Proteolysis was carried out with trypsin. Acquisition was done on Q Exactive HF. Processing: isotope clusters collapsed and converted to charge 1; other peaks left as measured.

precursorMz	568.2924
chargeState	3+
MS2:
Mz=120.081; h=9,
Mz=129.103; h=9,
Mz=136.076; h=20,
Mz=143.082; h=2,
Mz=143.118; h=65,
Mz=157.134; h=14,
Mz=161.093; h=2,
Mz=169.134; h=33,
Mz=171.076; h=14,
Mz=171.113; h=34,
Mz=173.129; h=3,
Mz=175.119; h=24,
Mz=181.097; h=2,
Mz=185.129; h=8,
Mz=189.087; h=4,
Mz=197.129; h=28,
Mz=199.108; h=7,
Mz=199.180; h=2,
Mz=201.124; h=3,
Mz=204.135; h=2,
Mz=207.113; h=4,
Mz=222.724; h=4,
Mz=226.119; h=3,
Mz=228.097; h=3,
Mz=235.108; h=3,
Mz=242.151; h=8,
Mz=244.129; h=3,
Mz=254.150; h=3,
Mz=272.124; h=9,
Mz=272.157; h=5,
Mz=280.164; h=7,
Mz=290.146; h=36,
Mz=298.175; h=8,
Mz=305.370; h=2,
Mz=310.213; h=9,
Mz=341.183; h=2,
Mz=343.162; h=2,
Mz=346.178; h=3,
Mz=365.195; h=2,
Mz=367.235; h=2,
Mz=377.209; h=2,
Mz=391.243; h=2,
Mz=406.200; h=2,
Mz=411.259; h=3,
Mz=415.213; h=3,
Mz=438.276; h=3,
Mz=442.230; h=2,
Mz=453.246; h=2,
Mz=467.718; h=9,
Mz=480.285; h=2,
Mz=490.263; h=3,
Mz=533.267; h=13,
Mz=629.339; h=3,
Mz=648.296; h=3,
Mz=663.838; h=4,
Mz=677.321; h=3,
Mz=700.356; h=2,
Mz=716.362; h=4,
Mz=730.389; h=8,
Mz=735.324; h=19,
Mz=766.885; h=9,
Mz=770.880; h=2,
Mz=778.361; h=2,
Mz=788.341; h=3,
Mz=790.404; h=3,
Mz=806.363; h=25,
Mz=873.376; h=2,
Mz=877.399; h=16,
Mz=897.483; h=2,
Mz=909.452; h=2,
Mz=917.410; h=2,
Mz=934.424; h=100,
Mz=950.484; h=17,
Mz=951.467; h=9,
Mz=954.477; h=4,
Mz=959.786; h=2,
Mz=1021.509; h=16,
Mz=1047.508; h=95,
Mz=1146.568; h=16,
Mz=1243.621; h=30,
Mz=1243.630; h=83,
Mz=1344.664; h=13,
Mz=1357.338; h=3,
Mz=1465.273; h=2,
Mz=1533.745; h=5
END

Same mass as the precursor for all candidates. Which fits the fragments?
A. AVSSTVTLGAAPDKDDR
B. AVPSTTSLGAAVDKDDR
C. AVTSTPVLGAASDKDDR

Candidate C, AVTSTPVLGAASDKDDR.

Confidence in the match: 99%
Fragment assignments: y1 175.12, y2 290.15, y4 533.27, y5 648.30, y6 735.32, y7 806.36, y8 877.40, y9 934.42, y9²⁺ 467.72, y10 1047.51, y11 1146.57, y12 1243.63, y13 1344.66, y14²⁺ 716.36, y15²⁺ 766.89, b2 171.11, b3 272.16, y7-H2O 788.34, y9-NH3 917.41, y13-H2O²⁺ 663.84, b3-H2O 254.15, b4-H2O 341.18, b5-H2O 442.23, a2 143.12, int AA 143.08, int TS-CO 161.09, int PV-CO 169.13, int TS-H2O 171.08, int VT-CO 173.13, int TP-H2O 181.10, int TS 189.09, int PV 197.13, int TP 199.11, int VT 201.12, int LGA 242.15, int DK 244.13, int TPV-H2O 280.16, int TPV 298.18, int PVL 310.21, int PVLG 367.24, int TPVL 411.26